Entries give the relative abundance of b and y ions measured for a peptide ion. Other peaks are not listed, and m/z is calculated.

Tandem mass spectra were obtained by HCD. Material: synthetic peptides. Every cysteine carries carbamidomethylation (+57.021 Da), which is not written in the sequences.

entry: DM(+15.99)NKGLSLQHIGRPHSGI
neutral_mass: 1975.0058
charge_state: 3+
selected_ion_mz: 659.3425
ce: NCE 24
#Mass rel_int assignment
570.777 50 b10^2
627.319 50 b11^2
723.390 100 y7
736.410 100 y14^2

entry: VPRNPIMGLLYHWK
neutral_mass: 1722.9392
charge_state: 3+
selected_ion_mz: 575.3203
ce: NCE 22
#Mass rel_int assignment
282.666 40 b5^2
333.192 20 y2
339.208 80 b6^2
404.729 20 b7^2
433.239 20 b8^2
467.272 20 b4
489.781 40 b9^2
524.276 40 y8^2
546.323 20 b10^2
633.314 80 y4
677.409 60 b6
696.384 40 b12^2
916.504 80 y7
1047.544 100 y8

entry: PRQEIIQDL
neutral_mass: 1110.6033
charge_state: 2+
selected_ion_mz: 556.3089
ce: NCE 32
#Mass rel_int assignment
132.102 24 y1
247.129 24 y2
254.161 8 b2
256.135 8 b4^2
312.677 13 b5^2
369.219 3 b6^2
375.187 7 y3
382.220 3 b3
433.248 3 b7^2
488.271 1 y4
490.762 4 b8^2
511.262 55 b4
624.346 100 b5
737.430 71 b6
865.489 29 b7
980.516 19 b8

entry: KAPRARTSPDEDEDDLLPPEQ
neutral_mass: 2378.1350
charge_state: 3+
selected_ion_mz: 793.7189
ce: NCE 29
#Mass rel_int assignment
147.076 6 y1
373.172 13 y3
470.225 100 y4
540.799 8 b10^2
605.320 2 b11^2
662.834 8 b12^2
727.355 2 b13^2
784.869 11 b14^2
842.382 36 b15^2
898.924 25 b16^2
955.466 96 b17^2
1003.993 3 b18^2
1117.040 4 b20^2

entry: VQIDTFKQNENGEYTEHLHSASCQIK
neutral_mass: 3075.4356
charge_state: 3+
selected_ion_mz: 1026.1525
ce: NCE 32
#Mass rel_int assignment
147.113 14 y1
228.134 100 b2
260.197 18 y2
341.218 7 b3
456.245 7 b4
548.286 7 y4
557.293 7 b5
590.798 11 y10^2
635.318 18 y5
655.320 7 y11^2
704.361 11 b6
706.355 21 y6
787.375 14 y13^2
793.387 39 y7
880.407 11 y15^2
930.446 57 y8
937.429 11 y16^2
960.515 7 b8
1001.950 7 y17^2
1017.464 32 b17^2
1043.530 25 y9
1058.971 14 y18^2
1123.001 14 y19^2
1142.535 7 b19^2
1180.589 14 y10
1187.048 25 y20^2
1203.600 7 b10
1221.570 7 b21^2
1260.582 14 y21^2
1309.632 11 y11
1311.106 11 y22^2
1368.620 14 y23^2
1410.679 7 y12
1425.162 18 y24^2
1573.743 7 y13
1896.861 7 b16

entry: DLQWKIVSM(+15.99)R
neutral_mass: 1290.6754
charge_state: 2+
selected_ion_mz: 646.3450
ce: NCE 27
#Mass rel_int assignment
229.118 25 b2
357.177 100 b3
409.186 25 y3
468.260 25 y7^2
508.255 50 y4
532.289 50 y8^2
543.256 25 b4
588.832 75 y9^2
621.339 100 y5
749.434 75 y6
784.435 25 b6
935.513 75 y7

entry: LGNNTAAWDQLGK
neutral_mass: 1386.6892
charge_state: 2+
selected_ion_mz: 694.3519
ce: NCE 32
#Mass rel_int assignment
147.113 30 y1
171.113 22 b2
204.134 53 y2
285.156 19 b3
317.218 36 y3
399.199 8 b4
445.277 25 y4
500.246 5 b5
560.304 49 y5
642.321 6 b7
746.383 75 y6
817.420 100 y7
888.457 100 y8
989.505 49 y9
1103.548 20 y10
1274.612 6 y12

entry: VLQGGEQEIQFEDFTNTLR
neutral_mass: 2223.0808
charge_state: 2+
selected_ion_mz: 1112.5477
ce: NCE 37
#Mass rel_int assignment
175.119 36 y1
213.160 16 b2
288.203 15 y2
341.218 11 b3
389.251 12 y3
398.240 3 b4
503.294 18 y4
584.304 3 b6
604.341 26 y5
751.410 100 y6
841.405 3 b8
866.437 46 y7
995.479 45 y8
1142.548 71 y9
1270.606 75 y10
1383.690 59 y11
1512.733 29 y12
1640.792 16 y13
1769.834 3 y14
1826.856 8 y15
1883.877 14 y16

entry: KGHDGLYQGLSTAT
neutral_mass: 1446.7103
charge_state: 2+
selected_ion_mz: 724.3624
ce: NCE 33
#Mass rel_int assignment
120.066 21 y1
186.124 5 b2
191.103 33 y2
323.183 14 b3
379.182 5 y4
386.193 8 b7^2
438.210 22 b4
450.222 23 b8^2
478.733 100 b9^2
495.231 5 b5
535.275 67 b10^2
578.791 20 b11^2
608.315 29 b6
629.315 7 b12^2
660.315 1 y13^2
664.833 5 b13^2
677.346 3 y7
771.378 28 b7
840.410 2 y8
899.437 28 b8
956.458 41 b9
1069.542 32 b10
1156.575 12 b11
1257.622 3 b12

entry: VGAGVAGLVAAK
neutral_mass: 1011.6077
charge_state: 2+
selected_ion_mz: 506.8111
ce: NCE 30
#Mass rel_int assignment
147.113 32 y1
157.097 44 b2
218.150 9 y2
228.134 22 b3
285.156 35 b4
289.187 17 y3
315.203 3 y7^2
364.737 3 y8^2
384.224 12 b5
388.255 10 y4
455.261 3 b6
501.340 3 y5
558.361 42 y6
625.367 6 b8
629.398 100 y7
728.466 13 y8
785.488 44 y9
856.525 22 y10
913.547 50 y11

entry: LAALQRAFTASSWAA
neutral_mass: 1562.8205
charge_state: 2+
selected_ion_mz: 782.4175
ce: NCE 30
#Mass rel_int assignment
161.092 19 y2
185.128 27 b2
256.166 25 b3
347.171 22 y3
369.250 5 b4
486.785 12 b9^2
522.303 6 b10^2
565.819 7 b11^2
653.409 10 b6
702.375 4 b13^2
724.446 14 b7
737.894 6 b14^2
871.515 34 b8
972.562 20 b9
1043.600 37 b10
1130.632 32 b11
1217.664 100 b12
1403.743 11 b13